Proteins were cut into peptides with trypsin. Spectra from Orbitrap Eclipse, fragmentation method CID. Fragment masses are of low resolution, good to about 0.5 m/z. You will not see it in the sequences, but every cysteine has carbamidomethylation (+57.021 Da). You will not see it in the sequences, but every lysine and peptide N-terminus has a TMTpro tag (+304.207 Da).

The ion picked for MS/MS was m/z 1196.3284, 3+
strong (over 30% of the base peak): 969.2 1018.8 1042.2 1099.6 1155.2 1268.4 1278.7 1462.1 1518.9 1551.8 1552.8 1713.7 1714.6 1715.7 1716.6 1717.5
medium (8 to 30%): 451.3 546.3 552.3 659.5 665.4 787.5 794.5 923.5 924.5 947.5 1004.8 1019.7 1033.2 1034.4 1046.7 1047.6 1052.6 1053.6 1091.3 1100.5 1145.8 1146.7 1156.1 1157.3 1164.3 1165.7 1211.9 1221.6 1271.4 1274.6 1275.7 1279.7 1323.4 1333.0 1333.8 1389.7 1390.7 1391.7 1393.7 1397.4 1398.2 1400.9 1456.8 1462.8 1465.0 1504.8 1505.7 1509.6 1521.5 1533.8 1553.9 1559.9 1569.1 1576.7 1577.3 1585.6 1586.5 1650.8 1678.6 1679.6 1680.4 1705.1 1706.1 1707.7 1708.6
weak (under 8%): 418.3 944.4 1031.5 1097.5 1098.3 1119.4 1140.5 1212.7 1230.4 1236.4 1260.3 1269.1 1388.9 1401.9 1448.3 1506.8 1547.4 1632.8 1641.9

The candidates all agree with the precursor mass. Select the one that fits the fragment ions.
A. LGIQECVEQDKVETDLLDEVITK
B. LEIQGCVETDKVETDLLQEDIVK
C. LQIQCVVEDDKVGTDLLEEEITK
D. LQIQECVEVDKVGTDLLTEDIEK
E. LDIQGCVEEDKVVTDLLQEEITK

(C)

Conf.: very high
Annotation: 1018.8 is b12²⁺, 1155.2 is b15²⁺, 1042.2 is y13²⁺, 1462.1 is b20²⁺, 1099.6 is y14²⁺, 1278.7 is y8, 1551.8 is y11, 1268.4 is b17²⁺, 969.2 is b11²⁺, 1552.8 is y11 isotope, 1333.0 is b18²⁺, 1052.6 is y6, 1397.4 is b19²⁺, 1504.8 is b10, 1279.7 is y8 isotope, 1389.7 is b9, 1505.7 is b10 isotope, 552.3 is y2, 923.5 is y5, 1585.6 is y22²⁺, 1521.5 is y21²⁺, 1157.3 is y15²⁺, 1145.8 is b7, 1569.1 is b22²⁺, 1046.7 is b6, 1559.9 is b22-H2O²⁺, 1271.4 is y17²⁺, 1390.7 is b9 isotope, 665.4 is y3, 1165.7 is y7, 787.5 is b4, 1274.6 is b8, 947.5 is b5, 1650.8 is y12, 659.5 is b3, 794.5 is y4, 1400.9 is y19²⁺, 451.3 is y1, 1053.6 is y6 isotope, 1465.0 is y20²⁺, 1211.9 is b16²⁺, 924.5 is y5 isotope, 1221.6 is y16²⁺, 546.3 is b2, 1275.7 is b8 isotope, 1393.7 is y9, 1533.8 is y11-H2O, 1097.5 is b14²⁺, 418.3 is b1, 1632.8 is y12-H2O